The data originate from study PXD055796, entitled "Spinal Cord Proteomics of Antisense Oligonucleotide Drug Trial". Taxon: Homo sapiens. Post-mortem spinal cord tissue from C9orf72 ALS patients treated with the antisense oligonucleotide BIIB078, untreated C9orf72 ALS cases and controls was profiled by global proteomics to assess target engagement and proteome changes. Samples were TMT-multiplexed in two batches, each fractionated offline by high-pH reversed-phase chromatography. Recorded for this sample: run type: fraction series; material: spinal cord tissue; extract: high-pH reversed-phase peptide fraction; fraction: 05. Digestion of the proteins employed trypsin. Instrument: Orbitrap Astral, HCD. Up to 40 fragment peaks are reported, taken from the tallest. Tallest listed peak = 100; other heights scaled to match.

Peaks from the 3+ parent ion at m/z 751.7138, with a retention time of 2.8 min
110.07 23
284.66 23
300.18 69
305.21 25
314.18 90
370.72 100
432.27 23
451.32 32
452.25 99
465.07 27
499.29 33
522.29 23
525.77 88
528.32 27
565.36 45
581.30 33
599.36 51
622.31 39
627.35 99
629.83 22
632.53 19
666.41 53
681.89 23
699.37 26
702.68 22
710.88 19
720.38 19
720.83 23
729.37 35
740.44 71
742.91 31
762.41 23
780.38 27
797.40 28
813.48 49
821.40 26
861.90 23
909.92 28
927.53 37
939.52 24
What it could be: {"(tmtpro)-QGHIYM(ox)EM(ox)NFTNK(tmtpro)": "high, 99%"}
Modified residues: a TMTpro tag on the N-terminus, oxidation on M6, oxidation on M8 and a TMTpro tag on K13; Formula: C86[13C]14H155N21[15N]4O29S2; Monoisotopic mass: 2252.1215 Da; Mass error: -0.9 ppm; Bond coverage: 9 of 12; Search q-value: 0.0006; Taxon: Homo sapiens; Measured neutral mass: 2252.120 Da
Interpreted peaks: 370.72 is b4++, 452.25 is b5++, 627.35 is b3+, 314.18 is b3++, 525.77 is b6++, 740.44 is b4+, 666.41 is y3+, 599.36 is a3+, 813.48 is y4+, 565.36 is y2+, 927.53 is y5+, 581.30 is b7-H2O++, 451.32 is y1+, 305.21 is intact tag, 110.07 is immonium H, 720.83 is b9++